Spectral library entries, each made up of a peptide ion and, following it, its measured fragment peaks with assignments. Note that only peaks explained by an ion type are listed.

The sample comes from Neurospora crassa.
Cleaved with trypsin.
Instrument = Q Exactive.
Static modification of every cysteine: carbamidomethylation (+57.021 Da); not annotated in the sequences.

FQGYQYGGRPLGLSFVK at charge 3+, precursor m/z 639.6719
- 101.071; 9 (immonium Q)
- 120.081; 100 (immonium F)
- 129.102; 12 (y1-H2O)
- 130.086; 12 (y1-NH3)
- 136.076; 12 (immonium Y)
- 147.113; 18 (y1)
- 193.097; 8 (int(GY-CO))
- 197.128; 5 (y3^2)
- 201.123; 2 (int(LS))
- 221.092; 4 (int(GY))
- 235.108; 2 (int(SF))
- 246.181; 8 (y2)
- 259.107; 8 (b2-NH3)
- 264.134; 2 (int(YQ-CO))
- 276.134; 11 (b2)
- 292.128; 3 (int(YQ))
- 333.156; 4 (b3)
- 349.150; 5 (int(QGY))
- 393.249; 2 (y3)
- 480.281; 4 (y4)
- 565.838; 3 (y11^2)
- 647.369; 3 (y12^2)
- 650.388; 2 (y6)
- 702.887; 3 (y13-NH3^2)
- 711.389; 2 (y13^2)
- 821.437; 5 (y15^2)
- 821.936; 6 (y15^2 iso1)
- 860.520; 2 (y8)
- 1130.679; 3 (y11)
- 1249.618; 2 (b11-H2O)
P(correct): 0.99

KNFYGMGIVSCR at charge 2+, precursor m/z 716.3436
- 101.108; 17 (a1)
- 104.053; 20 (immonium M)
- 112.087; 11 (immonium R-NH3)
- 120.081; 35 (immonium F)
- 136.076; 38 (immonium Y)
- 158.093; 16 (y1-NH3)
- 175.119; 96 (y1)
- 226.118; 100 (b2-NH3)
- 243.145; 14 (b2)
- 521.248; 12 (y4)
- 617.306; 14 (y5-NH3)
- 691.353; 31 (y6)
- 822.393; 14 (y7)
- 879.415; 55 (y8)
- 993.479; 48 (b9-NH3)
- 1042.479; 40 (y9)
- 1189.540; 35 (y10)
- 1303.586; 27 (y11)
P(correct): 0.99

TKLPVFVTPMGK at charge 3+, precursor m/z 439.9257
- 104.053; 2 (immonium M)
- 120.081; 100 (immonium F)
- 129.102; 15 (y1-H2O)
- 130.087; 3 (y1-NH3)
- 147.113; 4 (y1)
- 186.124; 2 (y2-H2O)
- 187.108; 2 (y2-NH3)
- 204.134; 8 (y2)
- 216.618; 1 (y4^2)
- 230.150; 2 (b2)
- 286.120; 1 (int(PMG))
- 325.223; 2 (b3-H2O)
- 335.175; 4 (y3)
- 343.235; 3 (b3)
- 344.197; 1 (int(PVF))
- 432.227; 12 (y4)
- 515.263; 2 (y5-H2O)
- 533.275; 6 (y5)
- 539.359; 3 (b5)
- 632.342; 2 (y6)
- 686.427; 2 (b6)
- 779.411; 1 (y7)
P(correct): 0.99

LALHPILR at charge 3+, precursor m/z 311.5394
- 110.072; 84 (immonium H)
- 112.087; 3 (immonium R-NH3)
- 157.108; 1 (y1-H2O)
- 157.133; 15 (a2)
- 158.092; 4 (y1-NH3)
- 175.119; 24 (y1)
- 183.149; 15 (int(PI-CO))
- 185.129; 4 (b2)
- 211.144; 9 (int(PI))
- 223.155; 6 (int(LH-CO))
- 235.121; 3 (int(HP))
- 249.674; 7 (y4^2)
- 251.150; 14 (int(LH))
- 270.192; 3 (y2-H2O)
- 271.176; 8 (y2-NH3)
- 288.203; 11 (y2)
- 318.203; 14 (y5^2)
- 322.187; 12 (int(ALH))
- 324.229; 2 (int(PIL))
- 384.261; 2 (y3-NH3)
- 401.287; 12 (y3)
- 480.330; 2 (y4-H2O)
- 481.313; 7 (y4-NH3)
- 498.340; 100 (y4)
- 635.399; 9 (y5)
P(correct): 0.95
Close rivals: ALHIPILR [0.05]